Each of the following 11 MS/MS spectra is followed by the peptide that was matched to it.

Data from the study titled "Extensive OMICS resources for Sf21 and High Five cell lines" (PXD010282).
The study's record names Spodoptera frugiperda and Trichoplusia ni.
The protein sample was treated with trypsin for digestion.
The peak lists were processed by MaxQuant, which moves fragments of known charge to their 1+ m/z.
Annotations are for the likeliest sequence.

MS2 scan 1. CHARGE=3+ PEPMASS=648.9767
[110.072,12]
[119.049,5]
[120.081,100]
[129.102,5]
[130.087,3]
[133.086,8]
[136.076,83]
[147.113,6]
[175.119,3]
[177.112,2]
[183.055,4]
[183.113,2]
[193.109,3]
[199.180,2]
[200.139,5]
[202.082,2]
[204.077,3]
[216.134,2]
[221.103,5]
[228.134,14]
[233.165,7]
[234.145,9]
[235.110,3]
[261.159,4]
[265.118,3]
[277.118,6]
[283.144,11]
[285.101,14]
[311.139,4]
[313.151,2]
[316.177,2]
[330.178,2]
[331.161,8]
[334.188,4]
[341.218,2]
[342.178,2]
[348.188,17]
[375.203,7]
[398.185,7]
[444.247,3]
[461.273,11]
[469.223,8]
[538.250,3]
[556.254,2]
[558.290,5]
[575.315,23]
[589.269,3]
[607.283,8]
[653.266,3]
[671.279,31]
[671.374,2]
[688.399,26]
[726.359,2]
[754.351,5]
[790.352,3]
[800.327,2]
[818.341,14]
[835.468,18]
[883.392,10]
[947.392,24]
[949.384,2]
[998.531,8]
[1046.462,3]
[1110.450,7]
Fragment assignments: 120.081 -> imm(F), 136.076 -> imm(Y), 671.279 -> b6, 688.399 -> y6, 947.392 -> b8, 575.315 -> y5, 835.468 -> y7, 348.188 -> y3, 228.134 -> internal LN, 285.101 -> b2, 110.072 -> imm(H), 461.273 -> y4, 283.144 -> internal YF-CO, 883.392 -> b8-CH4SO, 234.145 -> y2, 998.531 -> y8, 607.283 -> b6-CH4SO, 331.161 -> y3-NH3, 469.223 -> b4, 398.185 -> b3, 1110.450 -> b9, 233.165 -> internal FL-CO, 375.203 -> internal FLN, 147.113 -> y1, 277.118 -> internal FE, 221.103 -> b2-CH4SO, 129.102 -> y1-H2O, 558.290 -> y5-NH3, 754.351 -> b7-CH4SO, 200.139 -> internal LN-CO, 311.139 -> internal YF, 261.159 -> internal FL, 334.188 -> b3-CH4SO, 1046.462 -> b9-CH4SO, 130.087 -> y1-NH3, 444.247 -> y4-NH3, 538.250 -> b5-H2O, 653.266 -> b6-H2O, 671.374 -> y6-NH3, 342.178 -> internal NLN, 216.134 -> y2-H2O, 341.218 -> internal LNL, 556.254 -> b5, 330.178 -> y3-H2O, 202.082 -> internal NS
Possible sequences: {"HM[Oxidation]IASDFEYFLNLNSK": 0.99}
Precursor error: -0.2 ppm
Share of listed intensity explained: 89%
Residues the ladder does not order: H1-M2, F7-E8

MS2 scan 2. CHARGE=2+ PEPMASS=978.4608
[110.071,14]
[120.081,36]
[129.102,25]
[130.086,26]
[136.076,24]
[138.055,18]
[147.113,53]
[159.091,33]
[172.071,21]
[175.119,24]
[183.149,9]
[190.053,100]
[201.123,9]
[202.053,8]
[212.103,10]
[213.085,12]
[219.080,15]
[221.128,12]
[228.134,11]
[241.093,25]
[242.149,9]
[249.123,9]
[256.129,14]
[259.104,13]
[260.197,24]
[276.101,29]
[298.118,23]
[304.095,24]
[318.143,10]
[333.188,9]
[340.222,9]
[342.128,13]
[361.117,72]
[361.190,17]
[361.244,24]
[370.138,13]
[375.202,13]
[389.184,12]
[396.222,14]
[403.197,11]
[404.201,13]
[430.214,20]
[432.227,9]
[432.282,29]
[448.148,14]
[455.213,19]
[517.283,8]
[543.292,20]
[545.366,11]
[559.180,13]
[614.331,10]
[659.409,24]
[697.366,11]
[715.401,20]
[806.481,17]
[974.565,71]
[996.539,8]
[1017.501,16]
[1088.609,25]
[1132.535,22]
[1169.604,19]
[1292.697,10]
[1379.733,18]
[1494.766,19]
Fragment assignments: 190.053 -> b1, 361.117 -> b3, 974.565 -> y9, 147.113 -> y1, 120.081 -> imm(F), 276.101 -> a2, 432.282 -> y4, 130.086 -> y1-NH3, 129.102 -> y1-H2O, 1088.609 -> y10, 241.093 -> internal NGS-H2O, 260.197 -> y2, 361.244 -> y3, 659.409 -> y6, 304.095 -> b2, 172.071 -> internal NG, 543.292 -> internal PAFNI, 1379.733 -> y13, 806.481 -> y7, 448.148 -> b4, 375.202 -> internal FNI, 259.104 -> internal NGS, 559.180 -> b5-H2O, 228.134 -> internal NI, 545.366 -> y5, 614.331 -> internal PAFNIA, 1292.697 -> y12, 212.103 -> internal NP
Possible sequences: {"[Acetyl]-M[Oxidation]NGSESGFNPAFNIATIK": 0.99}
Precursor error: -1.2 ppm
Share of listed intensity explained: 59%
Residues the ladder does not order: G7-F8, P10-A11

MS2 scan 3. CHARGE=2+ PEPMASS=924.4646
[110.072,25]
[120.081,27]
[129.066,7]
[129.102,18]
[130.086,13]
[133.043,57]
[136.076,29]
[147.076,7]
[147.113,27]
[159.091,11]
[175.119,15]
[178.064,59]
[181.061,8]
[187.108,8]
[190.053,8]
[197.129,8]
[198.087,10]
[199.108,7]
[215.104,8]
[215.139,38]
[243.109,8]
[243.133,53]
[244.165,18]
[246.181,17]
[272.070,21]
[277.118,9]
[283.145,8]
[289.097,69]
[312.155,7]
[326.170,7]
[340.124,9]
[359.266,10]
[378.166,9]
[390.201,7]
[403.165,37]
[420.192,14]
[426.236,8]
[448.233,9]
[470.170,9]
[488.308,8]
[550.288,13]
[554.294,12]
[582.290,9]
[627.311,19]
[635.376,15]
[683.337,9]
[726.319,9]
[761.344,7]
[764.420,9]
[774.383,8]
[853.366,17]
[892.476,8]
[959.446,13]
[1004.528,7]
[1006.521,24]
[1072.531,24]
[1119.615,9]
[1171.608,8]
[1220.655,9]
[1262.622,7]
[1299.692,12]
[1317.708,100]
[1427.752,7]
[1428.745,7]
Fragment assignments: 1317.708 -> y11, 133.043 -> imm(C(cam)), 243.133 -> b2, 215.139 -> a2, 403.165 -> b3, 120.081 -> imm(F), 147.113 -> y1, 1006.521 -> y8, 129.102 -> y1-H2O, 246.181 -> y2, 635.376 -> y5, 130.086 -> y1-NH3, 554.294 -> internal PTLNQ, 1299.692 -> y11-H2O, 359.266 -> y3, 764.420 -> y6, 1220.655 -> y10, 1119.615 -> y9, 683.337 -> internal PTLNQE, 892.476 -> y7, 488.308 -> y4, 426.236 -> internal PTLN, 390.201 -> internal FEI, 1428.745 -> y12-NH3, 1427.752 -> y12-H2O
Possible sequences: {"LEC[Carbamidomethyl]QPTLNQEFEIVK": 0.99}
Precursor error: +0.6 ppm
Share of listed intensity explained: 50%
Residues the ladder does not order: L1-E2

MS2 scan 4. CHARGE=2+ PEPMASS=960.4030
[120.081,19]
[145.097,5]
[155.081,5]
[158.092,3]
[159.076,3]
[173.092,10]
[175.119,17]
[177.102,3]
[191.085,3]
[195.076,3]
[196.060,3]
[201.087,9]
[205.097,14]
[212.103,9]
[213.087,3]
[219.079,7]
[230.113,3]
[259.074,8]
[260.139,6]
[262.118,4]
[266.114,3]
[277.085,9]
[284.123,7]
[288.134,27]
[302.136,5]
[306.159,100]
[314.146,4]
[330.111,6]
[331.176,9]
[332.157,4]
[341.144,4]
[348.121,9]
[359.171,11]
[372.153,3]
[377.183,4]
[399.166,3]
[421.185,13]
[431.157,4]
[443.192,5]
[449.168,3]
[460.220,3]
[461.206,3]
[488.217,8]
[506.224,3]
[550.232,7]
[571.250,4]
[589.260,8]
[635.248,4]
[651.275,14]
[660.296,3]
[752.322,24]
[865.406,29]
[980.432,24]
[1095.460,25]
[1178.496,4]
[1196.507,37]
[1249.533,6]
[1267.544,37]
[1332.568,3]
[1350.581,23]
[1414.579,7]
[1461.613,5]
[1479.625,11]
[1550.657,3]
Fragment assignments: 306.159 -> y2, 1267.544 -> y11, 1196.507 -> y10, 865.406 -> y7, 288.134 -> b3-H2O, 1095.460 -> y9, 752.322 -> y6, 980.432 -> y8, 1350.581 -> y12-CH4SO, 120.081 -> imm(F), 175.119 -> y1, 651.275 -> y5, 205.097 -> b2, 421.185 -> y3, 359.171 -> b4-H2O, 1479.625 -> y13-CH4SO, 173.092 -> internal TA, 212.103 -> internal GTA-H2O, 348.121 -> internal AEM[Oxidation], 201.087 -> internal AE, 277.085 -> internal EM[Oxidation], 488.217 -> b5-H2O, 259.074 -> internal EM[Oxidation]-H2O, 589.260 -> b6-CH4SO, 284.123 -> internal TAE-H2O, 219.079 -> internal M[Oxidation]A, 1414.579 -> y12, 550.232 -> y4, 330.111 -> internal AEM[Oxidation]-H2O, 1249.533 -> y11-H2O, 145.097 -> internal TA-CO, 155.081 -> internal TA-H2O, 302.136 -> internal TAE, 1178.496 -> y10-H2O, 635.248 -> b6-H2O, 377.183 -> b4, 506.224 -> b5, 1550.657 -> y14-CH4SO, 159.076 -> internal GT, 230.113 -> internal GTA, 191.085 -> internal M[Oxidation]A-CO, 158.092 -> y1-NH3, 177.102 -> a2, 449.168 -> internal TAEM[Oxidation], 660.296 -> b7-CH4SO
Possible sequences: {"FGTAEM[Oxidation]ATDDLTTEDMR": 0.99}
Precursor error: -0.5 ppm
Share of listed intensity explained: 88%
Species: Spodoptera frugiperda
Residues the ladder does not order: F1-G2, T3-A4

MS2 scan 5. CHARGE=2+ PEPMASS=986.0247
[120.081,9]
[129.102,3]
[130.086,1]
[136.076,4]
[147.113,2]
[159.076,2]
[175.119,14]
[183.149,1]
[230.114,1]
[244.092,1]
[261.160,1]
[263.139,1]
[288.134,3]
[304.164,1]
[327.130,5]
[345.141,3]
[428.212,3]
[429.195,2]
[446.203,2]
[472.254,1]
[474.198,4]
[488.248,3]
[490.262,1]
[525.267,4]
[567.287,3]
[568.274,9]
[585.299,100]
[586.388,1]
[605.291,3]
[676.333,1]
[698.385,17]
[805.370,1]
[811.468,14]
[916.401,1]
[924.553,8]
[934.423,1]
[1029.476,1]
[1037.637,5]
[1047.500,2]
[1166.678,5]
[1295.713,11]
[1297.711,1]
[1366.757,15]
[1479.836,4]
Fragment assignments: 585.299 -> y5, 698.385 -> y6, 1366.757 -> y12, 811.468 -> y7, 175.119 -> y1, 1295.713 -> y11, 120.081 -> imm(F), 568.274 -> y5-NH3, 924.553 -> y8, 327.130 -> b4-H2O, 1037.637 -> y9, 1166.678 -> y10, 1479.836 -> y13, 474.198 -> b5-H2O, 345.141 -> b4, 488.248 -> y4, 605.291 -> b6, 567.287 -> y5-H2O, 1047.500 -> b10, 159.076 -> a2, 244.092 -> b3, 934.423 -> b9, 261.160 -> internal FL, 1029.476 -> b10-H2O, 805.370 -> b8, 230.114 -> internal AGT, 676.333 -> b7, 916.401 -> b9-H2O, 304.164 -> y2
Possible sequences: {"DAGTFLAEELLLLPPSER": 0.99}
Precursor error: -0.6 ppm
Share of listed intensity explained: 89%
Residues the ladder does not order: D1-G3, P15-S16

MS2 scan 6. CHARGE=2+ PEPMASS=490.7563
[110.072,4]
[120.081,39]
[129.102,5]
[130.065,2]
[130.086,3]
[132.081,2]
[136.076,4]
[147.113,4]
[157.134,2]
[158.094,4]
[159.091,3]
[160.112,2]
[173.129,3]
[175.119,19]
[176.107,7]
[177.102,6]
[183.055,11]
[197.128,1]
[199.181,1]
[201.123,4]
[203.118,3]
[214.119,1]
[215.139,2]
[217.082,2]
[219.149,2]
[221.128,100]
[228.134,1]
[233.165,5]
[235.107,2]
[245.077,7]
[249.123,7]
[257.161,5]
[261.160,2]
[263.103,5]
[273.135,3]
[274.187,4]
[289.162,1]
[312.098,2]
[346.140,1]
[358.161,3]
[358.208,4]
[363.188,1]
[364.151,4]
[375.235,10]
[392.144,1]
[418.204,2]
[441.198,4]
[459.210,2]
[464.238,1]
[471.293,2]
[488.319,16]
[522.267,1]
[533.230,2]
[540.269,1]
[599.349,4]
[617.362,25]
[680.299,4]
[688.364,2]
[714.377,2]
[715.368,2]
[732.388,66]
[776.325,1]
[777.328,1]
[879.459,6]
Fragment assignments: 221.128 -> a2, 732.388 -> y6, 120.081 -> imm(F), 617.362 -> y5, 175.119 -> y1, 488.319 -> y4, 375.235 -> y3, 249.123 -> b2, 245.077 -> internal DE, 879.459 -> y7, 263.103 -> internal FD, 257.161 -> y2-NH3, 599.349 -> y5-H2O, 201.123 -> internal TV, 358.208 -> y3-NH3, 158.094 -> y1-NH3, 364.151 -> b3, 274.187 -> y2, 173.129 -> internal TV-CO, 358.161 -> internal DEL, 459.210 -> internal DELT, 235.107 -> internal FD-CO, 715.368 -> y6-NH3, 714.377 -> y6-H2O, 215.139 -> internal LT, 217.082 -> internal DE-CO, 471.293 -> y4-NH3, 197.128 -> internal LT-H2O, 346.140 -> b3-H2O, 392.144 -> internal FDE
Possible sequences: {"TFDELTVR": 0.99}
Precursor error: +0.6 ppm
Share of listed intensity explained: 79%
Residues the ladder does not order: none

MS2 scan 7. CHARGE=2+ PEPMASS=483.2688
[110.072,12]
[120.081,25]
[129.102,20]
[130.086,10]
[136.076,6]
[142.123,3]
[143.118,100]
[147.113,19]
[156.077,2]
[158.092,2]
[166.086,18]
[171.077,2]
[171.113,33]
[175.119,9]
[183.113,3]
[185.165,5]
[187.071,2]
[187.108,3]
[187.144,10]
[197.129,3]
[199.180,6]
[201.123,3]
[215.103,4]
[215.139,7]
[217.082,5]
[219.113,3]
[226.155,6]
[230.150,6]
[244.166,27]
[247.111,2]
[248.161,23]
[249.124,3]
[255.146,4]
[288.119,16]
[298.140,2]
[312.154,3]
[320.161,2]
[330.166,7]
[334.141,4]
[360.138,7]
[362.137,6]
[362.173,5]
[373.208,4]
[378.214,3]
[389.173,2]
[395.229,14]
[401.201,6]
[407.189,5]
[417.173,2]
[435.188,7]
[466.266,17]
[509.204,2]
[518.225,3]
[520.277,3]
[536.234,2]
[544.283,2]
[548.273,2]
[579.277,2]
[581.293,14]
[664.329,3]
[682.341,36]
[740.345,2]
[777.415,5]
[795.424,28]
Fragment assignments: 143.118 -> a2, 682.341 -> y6, 171.113 -> b2, 795.424 -> y7, 120.081 -> imm(F), 248.161 -> y2, 129.102 -> y1-H2O, 147.113 -> y1, 466.266 -> y4, 288.119 -> internal TDA, 581.293 -> y5, 395.229 -> y3, 130.086 -> y1-NH3, 187.144 -> internal IT-CO, 435.188 -> internal TDAF, 330.166 -> internal ITD, 215.139 -> internal IT, 401.201 -> internal ITDA, 230.150 -> y2-H2O, 217.082 -> internal TD, 777.415 -> y7-H2O, 334.141 -> internal DAF, 249.124 -> internal FT, 197.129 -> internal IT-H2O, 664.329 -> y6-H2O, 219.113 -> internal AF, 312.154 -> internal ITD-H2O, 320.161 -> internal AFT, 187.071 -> internal DA
Possible sequences: {"AVITDAFTK": 0.99}
Precursor error: +0.1 ppm
Share of listed intensity explained: 71%
Species: Spodoptera frugiperda
Residues the ladder does not order: A1-V2

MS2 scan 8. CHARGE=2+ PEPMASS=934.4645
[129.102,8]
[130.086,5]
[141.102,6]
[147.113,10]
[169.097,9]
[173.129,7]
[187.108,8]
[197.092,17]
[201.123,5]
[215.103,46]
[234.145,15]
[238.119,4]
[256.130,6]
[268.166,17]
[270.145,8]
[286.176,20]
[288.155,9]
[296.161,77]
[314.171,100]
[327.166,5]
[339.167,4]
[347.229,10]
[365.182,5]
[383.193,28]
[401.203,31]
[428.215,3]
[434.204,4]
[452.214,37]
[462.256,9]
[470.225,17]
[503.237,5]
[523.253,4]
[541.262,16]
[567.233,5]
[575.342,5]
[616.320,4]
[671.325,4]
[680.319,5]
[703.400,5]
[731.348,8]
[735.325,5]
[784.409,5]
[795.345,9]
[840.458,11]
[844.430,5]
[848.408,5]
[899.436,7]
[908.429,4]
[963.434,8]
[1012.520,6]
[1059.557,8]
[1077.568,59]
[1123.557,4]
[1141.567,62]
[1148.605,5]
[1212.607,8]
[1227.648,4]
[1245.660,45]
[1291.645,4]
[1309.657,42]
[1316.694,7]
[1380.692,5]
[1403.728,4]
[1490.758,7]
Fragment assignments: 314.171 -> b3, 296.161 -> b3-H2O, 1141.567 -> y10, 1077.568 -> y10-CH4SO, 215.103 -> b2, 1245.660 -> y12-CH4SO, 1309.657 -> y12, 401.203 -> b4, 383.193 -> b4-H2O, 286.176 -> a3, 470.225 -> b5-H2O, 197.092 -> b2-H2O, 541.262 -> b6-H2O, 234.145 -> y2, 840.458 -> y7, 347.229 -> y3, 147.113 -> y1, 169.097 -> internal AP, 288.155 -> internal TVS, 462.256 -> y4, 1212.607 -> y11, 187.108 -> a2, 129.102 -> y1-H2O, 270.145 -> internal TVS-H2O, 1490.758 -> y15-CH4SO, 1316.694 -> y13-CH4SO, 173.129 -> internal TV-CO, 141.102 -> internal AP-CO, 256.130 -> internal SAP, 703.400 -> y6, 327.166 -> internal SAPA, 201.123 -> internal TV, 680.319 -> internal PGM[Oxidation]HQI, 1148.605 -> y11-CH4SO, 567.233 -> internal PGM[Oxidation]HQ, 130.086 -> y1-NH3, 575.342 -> y5, 1380.692 -> y13, 1123.557 -> y10-H2O, 238.119 -> internal SAP-H2O, 1403.728 -> y14-CH4SO, 1291.645 -> y12-H2O
Possible sequences: {"[Acetyl]-ATVSSAPAPGM[Oxidation]HQIDLSK": 0.99}
Precursor error: -0.1 ppm
Share of listed intensity explained: 83%
Species: Spodoptera frugiperda
Residues the ladder does not order: A1-T2, P9-M11

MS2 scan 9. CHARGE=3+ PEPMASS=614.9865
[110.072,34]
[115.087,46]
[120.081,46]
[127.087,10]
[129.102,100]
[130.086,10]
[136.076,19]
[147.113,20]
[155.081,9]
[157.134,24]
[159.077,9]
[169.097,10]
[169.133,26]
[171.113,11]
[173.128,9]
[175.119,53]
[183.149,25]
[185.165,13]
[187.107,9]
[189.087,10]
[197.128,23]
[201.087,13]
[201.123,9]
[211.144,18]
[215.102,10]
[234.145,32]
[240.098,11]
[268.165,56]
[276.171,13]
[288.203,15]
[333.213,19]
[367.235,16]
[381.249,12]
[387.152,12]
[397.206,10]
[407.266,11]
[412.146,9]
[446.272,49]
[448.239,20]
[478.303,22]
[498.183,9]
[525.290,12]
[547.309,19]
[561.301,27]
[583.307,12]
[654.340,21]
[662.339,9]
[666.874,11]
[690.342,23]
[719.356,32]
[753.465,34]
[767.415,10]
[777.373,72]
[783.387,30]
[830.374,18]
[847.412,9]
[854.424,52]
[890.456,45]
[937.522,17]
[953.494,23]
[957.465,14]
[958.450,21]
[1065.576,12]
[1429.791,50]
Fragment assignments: 777.373 -> y7, 268.165 -> internal PVA, 175.119 -> y1, 854.424 -> b8, 446.272 -> y4, 890.456 -> y8, 783.387 -> b7, 561.301 -> y5, 953.494 -> b9, 690.342 -> y6, 654.340 -> b6, 288.203 -> y2, 583.307 -> b5, 397.206 -> internal EPVA
Possible sequences: {"KEEPVAEAVLSEDGTLR": 0.99}
Precursor error: +0.3 ppm
Share of listed intensity explained: 34%
Residues the ladder does not order: K1-V5, G14-T15

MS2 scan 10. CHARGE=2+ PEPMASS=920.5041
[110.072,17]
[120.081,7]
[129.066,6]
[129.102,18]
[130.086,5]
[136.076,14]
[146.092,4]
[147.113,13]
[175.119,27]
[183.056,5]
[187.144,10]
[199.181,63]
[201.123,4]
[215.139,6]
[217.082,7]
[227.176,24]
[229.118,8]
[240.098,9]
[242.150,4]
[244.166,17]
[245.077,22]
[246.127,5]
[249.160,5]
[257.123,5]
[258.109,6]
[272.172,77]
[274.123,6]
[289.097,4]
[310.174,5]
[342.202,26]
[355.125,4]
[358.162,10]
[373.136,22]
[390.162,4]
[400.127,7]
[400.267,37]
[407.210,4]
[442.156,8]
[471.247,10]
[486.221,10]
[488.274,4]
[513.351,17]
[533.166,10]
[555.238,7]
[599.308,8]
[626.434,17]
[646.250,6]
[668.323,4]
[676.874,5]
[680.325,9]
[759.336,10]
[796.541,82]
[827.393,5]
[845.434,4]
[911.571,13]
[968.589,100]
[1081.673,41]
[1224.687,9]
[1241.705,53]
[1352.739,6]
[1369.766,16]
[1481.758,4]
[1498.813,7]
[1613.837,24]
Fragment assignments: 968.589 -> y9, 796.541 -> y7, 272.172 -> y2, 199.181 -> a2, 1241.705 -> y11, 1081.673 -> y10, 400.267 -> y3, 175.119 -> y1, 342.202 -> b3, 227.176 -> b2, 1613.837 -> y14, 245.077 -> internal DE, 373.136 -> internal DEQ, 513.351 -> y4, 626.434 -> y5, 1369.766 -> y12, 911.571 -> y8, 533.166 -> internal DEQC[Carbamidomethyl], 759.336 -> b6, 358.162 -> internal IDE, 486.221 -> internal IDEQ, 471.247 -> b4, 1224.687 -> y11-NH3, 240.098 -> internal EQ-H2O, 229.118 -> internal ID, 599.308 -> b5, 1498.813 -> y13, 217.082 -> internal DE-CO, 1352.739 -> y12-NH3, 274.123 -> internal C[Carbamidomethyl]I, 258.109 -> internal EQ, 676.874 -> y12-NH3^2, 246.127 -> internal C[Carbamidomethyl]I-CO, 289.097 -> internal QC[Carbamidomethyl], 201.123 -> internal ID-CO, 355.125 -> internal DEQ-H2O
Possible sequences: {"IIDEQC[Carbamidomethyl]IGDGLLLKPR": 0.99}
Precursor error: +0.7 ppm
Share of listed intensity explained: 79%
Residues the ladder does not order: G10-L11

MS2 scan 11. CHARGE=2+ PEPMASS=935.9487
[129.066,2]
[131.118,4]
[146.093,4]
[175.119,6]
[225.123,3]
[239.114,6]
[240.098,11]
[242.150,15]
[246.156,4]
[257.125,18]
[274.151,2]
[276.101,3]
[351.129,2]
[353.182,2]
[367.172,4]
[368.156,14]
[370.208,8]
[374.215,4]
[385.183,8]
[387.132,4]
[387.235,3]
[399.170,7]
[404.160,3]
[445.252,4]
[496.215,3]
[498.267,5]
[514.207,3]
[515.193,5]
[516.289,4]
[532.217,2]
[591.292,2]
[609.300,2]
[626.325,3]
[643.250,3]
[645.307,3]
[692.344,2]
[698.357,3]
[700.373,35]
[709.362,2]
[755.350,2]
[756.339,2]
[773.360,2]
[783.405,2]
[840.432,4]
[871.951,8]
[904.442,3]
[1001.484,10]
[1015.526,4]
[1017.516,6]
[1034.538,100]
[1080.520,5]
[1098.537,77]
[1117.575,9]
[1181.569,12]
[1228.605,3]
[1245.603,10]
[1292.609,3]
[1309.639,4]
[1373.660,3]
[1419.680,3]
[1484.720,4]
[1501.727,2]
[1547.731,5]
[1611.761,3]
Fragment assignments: 1034.538 -> y11-CH4SO, 1098.537 -> y11, 700.373 -> y7, 242.150 -> b2, 1181.569 -> y12-CH4SO, 1001.484 -> y10, 385.183 -> internal QQQ, 370.208 -> b3, 399.170 -> internal M[Oxidation]PPG, 175.119 -> y1, 1080.520 -> y11-H2O, 498.267 -> b4, 445.252 -> y4, 246.156 -> y2, 840.432 -> y9-CH4SO, 516.289 -> y5, 1309.639 -> y13-CH4SO, 374.215 -> y3, 225.123 -> b2-NH3, 404.160 -> internal QQM[Oxidation], 626.325 -> b5, 609.300 -> b5-NH3, 773.360 -> b6, 709.362 -> b6-CH4SO, 353.182 -> b3-NH3, 532.217 -> internal QQQM[Oxidation], 755.350 -> b6-H2O, 756.339 -> b6-NH3
Possible sequences: {"IQQQQM[Oxidation]PPGM[Oxidation]PSAAQAR": 0.99}
Precursor error: +0.2 ppm
Share of listed intensity explained: 66%
Species: Spodoptera frugiperda
Residues the ladder does not order: I1-Q2, P8-M10, P11-S12